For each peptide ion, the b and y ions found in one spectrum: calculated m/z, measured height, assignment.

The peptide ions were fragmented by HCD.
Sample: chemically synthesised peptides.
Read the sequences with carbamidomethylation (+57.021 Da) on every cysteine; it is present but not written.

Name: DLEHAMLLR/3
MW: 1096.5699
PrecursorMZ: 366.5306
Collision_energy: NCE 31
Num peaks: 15
175.12 97 y1
229.12 19 b2
288.20 83 y2
370.72 100 y6++
401.29 85 y3
435.24 40 y7++
491.78 26 y8++
495.22 2 b4
532.33 61 y4
566.26 14 b5
603.36 94 y5
697.30 3 b6
740.42 5 y6
810.38 1 b7
869.47 4 y7

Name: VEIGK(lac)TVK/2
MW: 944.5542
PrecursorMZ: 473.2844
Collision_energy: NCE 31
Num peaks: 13
147.11 21 y1
229.12 66 b2
246.18 7 y2
300.17 1 b5++
302.69 2 y5++
347.23 10 y3
359.23 9 y6++
399.22 1 b4
547.34 5 y4
604.37 46 y5
700.39 1 b6
717.45 100 y6
846.49 25 y7

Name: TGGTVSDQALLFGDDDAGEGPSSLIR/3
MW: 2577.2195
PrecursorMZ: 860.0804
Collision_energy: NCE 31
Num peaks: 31
159.08 10 b2
175.12 52 y1
216.10 3 b3
288.20 10 y2
317.15 11 b4
336.71 3 y6++
365.22 4 y7++
401.29 2 y3
458.25 3 y9++
488.32 12 y4
503.25 4 b6
575.35 9 y5
618.27 7 b7
672.40 31 y6
694.82 3 y14++
729.43 100 y7
746.33 4 b8
768.35 3 y15++
817.37 6 b9
824.89 3 y16++
858.47 25 y8
915.49 86 y9
930.45 7 b10
986.53 21 y10
1043.54 7 b11
1101.55 22 y11
1216.58 5 y12
1331.61 4 y13
1388.63 14 y14
1535.70 4 y15
1648.78 1 y16

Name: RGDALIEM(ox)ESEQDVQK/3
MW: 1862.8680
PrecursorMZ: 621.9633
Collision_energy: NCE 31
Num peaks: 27
147.11 100 y1
214.13 1 b2
257.14 3 b5++
275.17 4 y2
329.16 6 b3
374.24 2 y3
378.21 3 b7++
400.19 7 b4
451.72 1 b8++
481.72 1 y8++
489.27 5 y4
513.28 35 b5
516.24 2 b9++
555.24 1 y9++
617.33 4 y5
626.36 28 b6
745.83 1 b13++
746.37 10 y6
755.40 17 b7
768.37 1 y13++
833.40 12 y7
902.44 3 b8
962.44 10 y8
1031.48 1 b9
1109.48 3 y9
1238.52 3 y10
1247.56 1 b11

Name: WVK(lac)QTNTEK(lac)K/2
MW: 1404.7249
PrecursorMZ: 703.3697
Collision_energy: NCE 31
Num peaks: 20
147.11 22 y1
286.15 28 b2
347.23 41 y2
415.21 1 b6++
460.74 1 y7++
476.27 6 y3
486.27 27 b3
560.80 19 y8++
577.32 13 y4
610.33 1 y9++
614.33 5 b4
691.36 19 y5
715.38 1 b5
792.41 56 y6
829.42 1 b6
920.47 51 y7
930.47 2 b7
1059.51 3 b8
1120.58 100 y8
1219.65 25 y9